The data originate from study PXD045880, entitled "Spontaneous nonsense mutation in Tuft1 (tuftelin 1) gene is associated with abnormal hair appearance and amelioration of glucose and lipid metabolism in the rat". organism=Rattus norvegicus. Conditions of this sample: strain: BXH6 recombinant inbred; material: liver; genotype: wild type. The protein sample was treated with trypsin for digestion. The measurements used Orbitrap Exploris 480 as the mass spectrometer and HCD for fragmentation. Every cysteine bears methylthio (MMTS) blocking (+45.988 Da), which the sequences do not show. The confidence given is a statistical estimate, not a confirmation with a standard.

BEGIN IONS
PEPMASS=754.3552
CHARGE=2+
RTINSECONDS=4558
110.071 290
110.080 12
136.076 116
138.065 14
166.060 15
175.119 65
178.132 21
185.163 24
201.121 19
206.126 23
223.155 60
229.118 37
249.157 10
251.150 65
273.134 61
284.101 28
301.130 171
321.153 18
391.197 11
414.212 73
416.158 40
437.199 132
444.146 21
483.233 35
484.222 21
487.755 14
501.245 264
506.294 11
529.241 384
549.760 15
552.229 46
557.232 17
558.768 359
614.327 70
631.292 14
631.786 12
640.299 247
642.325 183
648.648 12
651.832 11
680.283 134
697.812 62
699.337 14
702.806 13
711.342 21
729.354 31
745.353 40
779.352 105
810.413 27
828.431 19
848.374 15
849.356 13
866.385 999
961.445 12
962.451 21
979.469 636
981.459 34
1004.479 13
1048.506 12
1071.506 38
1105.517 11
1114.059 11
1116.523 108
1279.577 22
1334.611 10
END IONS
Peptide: LDYHISVQDMMR [99%]
PTMs: none | Formula: C64H102N18O20S2 | Calculated monoisotopic mass: 1506.6959 Da | Bond coverage: 10 of 11 | Protein match: ATP synthase peripheral stalk subunit b, mitochondrial (Atp5pb, P19511) | Residues: 197-208 | Species: Rattus norvegicus | Order not shown by the fragments: none
Annotation: 110.071: immonium H, 136.076: immonium Y, 175.119: y1+, 201.121: a2+, 223.155: HI-CO internal, 229.118: b2+, 251.150: HI internal, 273.134: YH-CO internal, 301.130: YH internal, 414.212: YHI internal, 416.158: DYH internal, 437.199: y3+, 501.245: a4+, 529.241: b4+, 549.760: y9-H2O++, 552.229: y4+, 558.768: y9++, 614.327: a5+, 631.292: y10-H2O++, 631.786: y10-NH3++, 640.299: y10++, 642.325: b5+, 680.283: y5+, 697.812: y11++, 711.342: b6-H2O+, 729.354: b6+, 745.353: prec-H2O++, 779.352: y6+, 810.413: b7-H2O+, 828.431: b7+, 848.374: y7-H2O+, 849.356: y7-NH3+, 866.385: y7+, 962.451: y8-NH3+, 979.469: y8+, 1071.506: b9+, 1116.523: y9+